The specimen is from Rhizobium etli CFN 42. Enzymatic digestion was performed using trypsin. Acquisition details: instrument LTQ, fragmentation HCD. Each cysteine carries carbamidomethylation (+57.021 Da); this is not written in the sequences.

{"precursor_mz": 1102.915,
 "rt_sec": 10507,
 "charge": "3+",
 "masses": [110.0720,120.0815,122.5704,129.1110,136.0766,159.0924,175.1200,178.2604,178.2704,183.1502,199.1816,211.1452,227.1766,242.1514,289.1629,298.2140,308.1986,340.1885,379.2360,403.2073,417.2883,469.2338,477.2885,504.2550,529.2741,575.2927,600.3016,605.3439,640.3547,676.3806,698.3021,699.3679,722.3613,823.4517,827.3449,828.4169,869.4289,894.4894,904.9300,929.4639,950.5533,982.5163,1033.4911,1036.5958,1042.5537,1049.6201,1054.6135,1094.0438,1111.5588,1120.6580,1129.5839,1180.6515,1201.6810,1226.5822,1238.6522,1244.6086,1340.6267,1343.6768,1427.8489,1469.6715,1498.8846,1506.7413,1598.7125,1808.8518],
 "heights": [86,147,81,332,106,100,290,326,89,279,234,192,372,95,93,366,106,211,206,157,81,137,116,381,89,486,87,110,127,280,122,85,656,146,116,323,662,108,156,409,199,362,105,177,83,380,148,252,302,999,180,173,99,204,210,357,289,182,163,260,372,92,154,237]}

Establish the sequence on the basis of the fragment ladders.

The precursor ion at m/z 1102.915 carries charge 3+, so its neutral mass is 3305.723 Da.

Stepping through the y ions from the C-terminus, beginning from water plus a proton (19.018):
y1 175.1200: +156.1022 = R
y2 289.1629: +114.0429 = N
y3 403.2073: +114.0444 = N
y4 504.2550: +101.0477 = T
y5 575.2927: +71.0377 = A
y6 722.3613: +147.0686 = F
y7 869.4289: +147.0676 = F
y8 982.5163: +113.0874 = L/I
y9 1111.5588: +129.0425 = E
y10 1226.5822: +115.0234 = D
y11 1340.6267: +114.0445 = N
y12 1469.6715: +129.0448 = E
y13 1598.7125: +129.0410 = E
y15 1808.8518: +210.1393 = tentatively L/I + P, order unknown
Final y -> MH+: 1497.88 = an unassigned stretch

b series | from N-terminus | start H+ (1.007):
b2 227.1766: +226.1693 = perhaps L/I + L/I
b3 298.2140: +71.0374 = A
b(n) 950.5533: +652.3393 = an unassigned stretch
b(n) 1049.6201: +99.0668 = V
b(n) 1120.6580: +71.0379 = A
b(n) 1427.8489: +307.1909 = an unassigned stretch
b(n) 1498.8846: +71.0357 = A

Together the steps give [226.1693]A[652.3393]VA[307.1909]A[210.1393]EENDELFFATNNR, with each open stretch written as its mass. Any L could be I.

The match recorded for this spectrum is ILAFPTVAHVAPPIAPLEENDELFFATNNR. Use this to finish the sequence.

226.1693: IL, 226.168 by calculation
652.3393: FPTVAH, 652.333 by calculation
307.1909: PPI, 307.190 by calculation
210.1393: PL, 210.137 by calculation
Calculated mass 3305.708 Da; observed 3305.723 Da.

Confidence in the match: confident
What each peak is: 110.0720 = imm. H, 120.0815 = imm. F, 175.1200 = y(1), 183.1502 = int. PI-CO, 199.1816 = a(2), 211.1452 = int. PI, 227.1766 = b(2), 289.1629 = y(2), 298.2140 = b(3), 308.1986 = int. PPI, 340.1885 = int. PLE, 379.2360 = int. APPI, 403.2073 = y(3), 469.2338 = int. PLEE, 504.2550 = y(4), 575.2927 = y(5), 605.3439 = int. PTVAHV, 698.3021 = int. PLEEND, 722.3613 = y(6), 869.4289 = y(7), 904.9300 = y(15) 2+, 950.5533 = b(9), 982.5163 = y(8), 1049.6201 = b(10), 1094.0438 = y(19) 2+, 1111.5588 = y(9), 1120.6580 = b(11), 1226.5822 = y(10), 1340.6267 = y(11), 1427.8489 = b(14), 1469.6715 = y(12), 1498.8846 = b(15), 1598.7125 = y(13), 1808.8518 = y(15)